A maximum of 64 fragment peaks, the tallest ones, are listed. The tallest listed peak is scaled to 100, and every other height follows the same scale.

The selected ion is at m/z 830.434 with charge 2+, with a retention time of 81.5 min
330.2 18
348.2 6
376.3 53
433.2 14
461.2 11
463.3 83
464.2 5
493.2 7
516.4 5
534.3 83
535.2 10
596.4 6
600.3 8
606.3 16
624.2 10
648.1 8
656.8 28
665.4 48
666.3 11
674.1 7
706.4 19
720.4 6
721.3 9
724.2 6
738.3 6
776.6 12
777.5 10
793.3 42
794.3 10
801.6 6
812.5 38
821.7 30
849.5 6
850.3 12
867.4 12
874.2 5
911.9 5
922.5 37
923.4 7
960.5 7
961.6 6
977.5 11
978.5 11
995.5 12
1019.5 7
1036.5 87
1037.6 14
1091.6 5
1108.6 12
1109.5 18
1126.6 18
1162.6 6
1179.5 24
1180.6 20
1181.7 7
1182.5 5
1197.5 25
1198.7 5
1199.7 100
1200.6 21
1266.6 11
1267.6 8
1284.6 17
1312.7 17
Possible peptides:
1. FTVIYNEQMASK[TMT6plex], 0.99
Modified residues: a TMT 6/10/11-plex tag on K12
Molecular formula: C72[13C]4H119N16[15N]O22S
Calculated mass: 1658.8541 Da
Intensity explained: 85%
Bond coverage: 10 of 11
Order not fixed by the main ion series: F1-T2
Peak labels: 376.3 [y1]; 463.3 [y2]; 534.3 [y3]; 665.4 [y4]; 793.3 [y5]; 922.5 [y6]; 1036.5 [y7]; 1199.7 [y8]; 600.3 [y8^2]; 1312.7 [y9]; 656.8 [y9^2]; 706.4 [y10^2]; 348.2 [b3]; 461.2 [b4]; 624.2 [b5]; 738.3 [b6]; 867.4 [b7]; 995.5 [b8]; 1126.6 [b9]; 1197.5 [b10]; 1284.6 [b11]; 516.4 [y3-H2O]; 1019.5 [y7-NH3]; 330.2 [b3-H2O]; 606.3 [b5-H2O]; 720.4 [b6-H2O]; 721.3 [b6-NH3]; 849.5 [b7-H2O]; 850.3 [b7-NH3]; 977.5 [b8-H2O]; 1108.6 [b9-H2O]; 1109.5 [b9-NH3]; 1179.5 [b10-H2O]; 1266.6 [b11-H2O]; 433.2 [a4]; 596.4 [a5]; 821.7 [parent-H2O^2]; 464.2 [y2 M+1]; 535.2 [y3 M+1]; 666.3 [y4 M+1]; 794.3 [y5 M+1]; 923.4 [y6 M+1]; 1037.6 [y7 M+1]; 1198.7 [b10 M+1]; 1200.6 [y8 M+1]

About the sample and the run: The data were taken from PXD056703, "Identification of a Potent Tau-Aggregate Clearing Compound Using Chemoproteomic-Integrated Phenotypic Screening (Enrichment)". Sampled organism(s): Homo sapiens. Experimental condition: strain: SH-SY5Y; material: cell lysate; extract: streptavidin enrichment of probe-labelled proteins. Digestion of the proteins employed trypsin. Precursors were fragmented using CID; instrument: Orbitrap Fusion Lumos. Fragments were measured at unit resolution, so match them within 0.5 m/z.